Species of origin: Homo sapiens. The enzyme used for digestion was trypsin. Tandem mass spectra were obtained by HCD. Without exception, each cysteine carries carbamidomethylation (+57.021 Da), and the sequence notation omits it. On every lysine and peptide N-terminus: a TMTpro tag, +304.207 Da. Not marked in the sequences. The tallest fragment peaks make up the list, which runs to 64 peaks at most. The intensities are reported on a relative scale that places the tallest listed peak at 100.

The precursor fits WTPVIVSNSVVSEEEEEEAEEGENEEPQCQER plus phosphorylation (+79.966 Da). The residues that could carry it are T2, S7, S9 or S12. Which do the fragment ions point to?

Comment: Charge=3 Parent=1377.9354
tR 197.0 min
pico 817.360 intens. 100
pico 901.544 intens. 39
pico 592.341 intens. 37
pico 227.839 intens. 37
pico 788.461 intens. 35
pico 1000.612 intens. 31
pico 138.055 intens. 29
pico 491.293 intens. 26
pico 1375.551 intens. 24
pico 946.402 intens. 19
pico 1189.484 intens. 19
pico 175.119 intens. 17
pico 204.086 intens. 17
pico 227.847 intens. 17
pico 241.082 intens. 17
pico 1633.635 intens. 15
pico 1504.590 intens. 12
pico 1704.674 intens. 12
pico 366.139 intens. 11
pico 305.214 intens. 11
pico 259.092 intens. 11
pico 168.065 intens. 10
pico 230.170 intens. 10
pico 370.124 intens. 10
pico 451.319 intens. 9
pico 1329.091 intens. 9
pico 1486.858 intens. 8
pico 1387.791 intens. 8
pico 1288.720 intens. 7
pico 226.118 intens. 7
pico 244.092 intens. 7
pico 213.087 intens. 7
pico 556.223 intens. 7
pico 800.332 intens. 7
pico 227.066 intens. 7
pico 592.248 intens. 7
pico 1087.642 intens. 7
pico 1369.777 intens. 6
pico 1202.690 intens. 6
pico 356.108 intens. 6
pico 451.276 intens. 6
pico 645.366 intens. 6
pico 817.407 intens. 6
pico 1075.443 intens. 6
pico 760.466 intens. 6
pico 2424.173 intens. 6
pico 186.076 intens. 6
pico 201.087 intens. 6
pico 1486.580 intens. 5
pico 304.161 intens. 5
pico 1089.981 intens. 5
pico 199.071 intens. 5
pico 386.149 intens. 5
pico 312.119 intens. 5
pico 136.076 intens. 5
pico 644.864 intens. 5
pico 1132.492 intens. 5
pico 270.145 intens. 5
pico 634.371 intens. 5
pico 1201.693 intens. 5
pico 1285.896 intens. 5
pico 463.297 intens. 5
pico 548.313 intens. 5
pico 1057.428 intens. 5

b9 at 1288.720, b10 at 1387.791 and b11 at 1486.858: consistent with S12, not with S9. The ions b9 at 1288.720, b10 at 1387.791 and b11 at 1486.858 fit S12 and not S7. Supporting ion data: b2 at 592.341, b4 at 788.461 and b5 at 901.544. Fit: S12, not T2. WTPVIVSNSVVS(+79.97)EEEEEEAEEGENEEPQCQER, with S12 as the site.

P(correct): 99%
Identified fragments:
175.119: y1
201.087: int(EA)
226.118: int(PQ)
241.082: int(EE-H2O)
244.092: int(EN)
259.092: int(EE)
304.161: y2
305.214: whole tag
366.139: int(VVS(+79.97))
386.149: int(PQC)
463.297: a1
491.293: b1
592.248: y4
592.341: b2
760.466: a4
788.461: b4
800.332: y6-NH3
817.360: y6
901.544: b5
946.402: y7
1000.612: b6
1057.428: y8-H2O
1075.443: y8
1087.642: b7
1189.484: y9
1201.693: b8
1202.690: b8 isotope
1288.720: b9
1369.777: b10-H2O
1375.551: y11
1387.791: b10
1486.580: y12-H2O
1486.858: b11
1504.590: y12
1633.635: y13
1704.674: y14